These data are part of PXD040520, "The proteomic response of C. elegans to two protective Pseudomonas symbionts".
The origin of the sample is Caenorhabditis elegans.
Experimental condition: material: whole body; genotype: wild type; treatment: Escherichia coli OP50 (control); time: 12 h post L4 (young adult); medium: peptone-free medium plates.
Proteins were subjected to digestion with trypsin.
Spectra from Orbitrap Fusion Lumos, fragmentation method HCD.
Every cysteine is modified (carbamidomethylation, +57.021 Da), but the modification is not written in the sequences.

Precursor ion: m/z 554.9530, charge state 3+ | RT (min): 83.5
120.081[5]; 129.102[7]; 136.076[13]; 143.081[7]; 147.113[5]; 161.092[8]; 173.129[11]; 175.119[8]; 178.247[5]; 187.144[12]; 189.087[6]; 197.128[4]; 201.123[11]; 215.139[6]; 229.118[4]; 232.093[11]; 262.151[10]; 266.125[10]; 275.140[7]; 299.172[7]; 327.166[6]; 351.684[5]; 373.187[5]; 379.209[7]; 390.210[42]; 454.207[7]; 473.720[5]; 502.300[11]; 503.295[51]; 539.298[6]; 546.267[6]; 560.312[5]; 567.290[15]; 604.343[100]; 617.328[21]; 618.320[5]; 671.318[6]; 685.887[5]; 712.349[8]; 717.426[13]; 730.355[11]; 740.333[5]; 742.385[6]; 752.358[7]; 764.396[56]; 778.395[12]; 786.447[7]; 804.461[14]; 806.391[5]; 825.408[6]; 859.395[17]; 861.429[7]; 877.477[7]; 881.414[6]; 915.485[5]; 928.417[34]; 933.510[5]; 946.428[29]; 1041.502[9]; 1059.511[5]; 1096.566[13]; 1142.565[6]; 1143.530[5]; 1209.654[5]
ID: STGAHLYESLTLQSR - 99%
Mods: none | Chemical formula: C71H115N21O25 | Precursor error: -0.1 ppm | Matched intensity: 68% | Protein: Innexin (inx-13, O44887) | Position in protein: 154-168 | Observed mass: 1661.837 Da
Explained peaks:
120.081[5] <?>; 129.102[7] <?>; 136.076[13] <immonium Y>; 143.081[7] <?>; 147.113[5] <?>; 161.092[8] <a2>; 173.129[11] <internal-SL-CO>; 175.119[8] <y1>; 178.247[5] <?>; 187.144[12] <internal-LT-CO>; 189.087[6] <b2>; 197.128[4] <internal-LT-H2O>; 201.123[11] <internal-SL>; 215.139[6] <internal-LT>; 229.118[4] <?>; 232.093[11] <?>; 262.151[10] <y2>; 266.125[10] <internal-GAH>; 275.140[7] <b6-H2O^2>; 299.172[7] <?>; 327.166[6] <?>; 351.684[5] <?>; 373.187[5] <y3-NH3>; 379.209[7] <internal-GAHL>; 390.210[42] <y3>; 454.207[7] <b5>; 473.720[5] <b9^2>; 502.300[11] <?>; 503.295[51] <y4>; 539.298[6] <a6>; 546.267[6] <?>; 560.312[5] <?>; 567.290[15] <b6>; 604.343[100] <y5>; 617.328[21] <?>; 618.320[5] <?>; 671.318[6] <?>; 685.887[5] <?>; 712.349[8] <b7-H2O>; 717.426[13] <y6>; 730.355[11] <b7>; 740.333[5] <?>; 742.385[6] <?>; 752.358[7] <?>; 764.396[56] <?>; 778.395[12] <?>; 786.447[7] <y7-H2O>; 804.461[14] <y7>; 806.391[5] <?>; 825.408[6] <?>; 859.395[17] <b8>; 861.429[7] <?>; 877.477[7] <?>; 881.414[6] <?>; 915.485[5] <y8-H2O>; 928.417[34] <b9-H2O>; 933.510[5] <y8>; 946.428[29] <b9>; 1041.502[9] <b10-H2O>; 1059.511[5] <b10>; 1096.566[13] <y9>; 1142.565[6] <?>; 1143.530[5] <?>; 1209.654[5] <y10>